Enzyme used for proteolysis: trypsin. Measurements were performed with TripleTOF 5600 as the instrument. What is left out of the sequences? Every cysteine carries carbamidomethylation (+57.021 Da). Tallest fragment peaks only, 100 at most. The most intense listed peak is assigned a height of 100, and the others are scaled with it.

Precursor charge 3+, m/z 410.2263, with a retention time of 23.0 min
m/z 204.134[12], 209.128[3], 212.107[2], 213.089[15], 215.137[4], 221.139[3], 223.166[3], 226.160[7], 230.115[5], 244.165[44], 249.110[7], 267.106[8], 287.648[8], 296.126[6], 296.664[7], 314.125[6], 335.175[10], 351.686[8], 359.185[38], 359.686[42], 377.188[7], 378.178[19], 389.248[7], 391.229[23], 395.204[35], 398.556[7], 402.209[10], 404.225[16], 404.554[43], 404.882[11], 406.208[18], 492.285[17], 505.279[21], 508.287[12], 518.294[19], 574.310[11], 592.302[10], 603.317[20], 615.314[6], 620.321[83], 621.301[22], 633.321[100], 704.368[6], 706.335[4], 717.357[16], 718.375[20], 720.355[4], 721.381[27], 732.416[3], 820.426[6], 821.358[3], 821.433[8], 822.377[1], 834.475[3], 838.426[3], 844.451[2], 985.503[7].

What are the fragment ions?
- 244.165: y2
- 404.554: parent-NH3+++
- 395.204: b3
- 721.381: y6
- 391.229: y3
- 603.317: y5-NH3
- 378.178: b3-NH3
- 492.285: y4
- 404.225: parent-H2O+++
- 508.287: b4
- 592.302: b5-NH3
- 296.664: b5-NH3++
- 377.188: b3-H2O
- 985.503: b8
- 704.368: y6-NH3
- 820.426: b7-H2O
- 720.355: b6-NH3
- 834.475: y7
- 838.426: b7

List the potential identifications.
KEHITQTFPK, 99%

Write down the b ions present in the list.
b3, b4, b7 and b8.

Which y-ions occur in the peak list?
y2, y3, y4, y6 and y7.

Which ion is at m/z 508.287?
At m/z 508.287: b4, corresponding to the first 4 residues (KEHI), charge 1+.